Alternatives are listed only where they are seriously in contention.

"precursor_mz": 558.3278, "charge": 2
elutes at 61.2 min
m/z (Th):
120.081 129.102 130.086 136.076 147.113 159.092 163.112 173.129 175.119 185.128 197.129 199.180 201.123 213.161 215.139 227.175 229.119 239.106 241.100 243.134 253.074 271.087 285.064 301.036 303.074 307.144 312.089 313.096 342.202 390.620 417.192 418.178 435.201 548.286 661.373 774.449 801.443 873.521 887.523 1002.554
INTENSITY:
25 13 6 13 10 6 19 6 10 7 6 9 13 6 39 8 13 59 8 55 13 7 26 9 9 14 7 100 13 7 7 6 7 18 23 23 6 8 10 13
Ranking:
1. LEVIILQC[Carbamidomethyl]K (99%)
Modified residues: carbamidomethylation on C8 | Chemical formula: C50H90N12O14S | Mass error: -0.9 ppm | Matched intensity: 39% | Neutral mass: 1114.641 Da | Peptide ends: one end was not made by the enzyme | Stretches of unproven order: none
Peak identities:
- 147.113: y1
- 307.144: y2
- 435.201: y3
- 548.286: y4
- 661.373: y5
- 774.449: y6
- 873.521: y7
- 1002.554: y8
- 243.134: b2
- 342.202: b3
- 129.102: y1-H2O
- 130.086: y1-NH3
- 417.192: y3-H2O
- 418.178: y3-NH3
- 215.139: a2

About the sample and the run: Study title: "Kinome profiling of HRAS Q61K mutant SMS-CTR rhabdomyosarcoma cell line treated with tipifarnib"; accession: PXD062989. Species of origin: Homo sapiens. Experimental condition: strain: SMS-CTR; material: rhabdomyosarcoma cell line; genotype: HRAS Q61K mutant; extract: multiplexed kinase inhibitor bead enrichment. For digestion, trypsin was used. These are HCD spectra acquired on Q Exactive HF.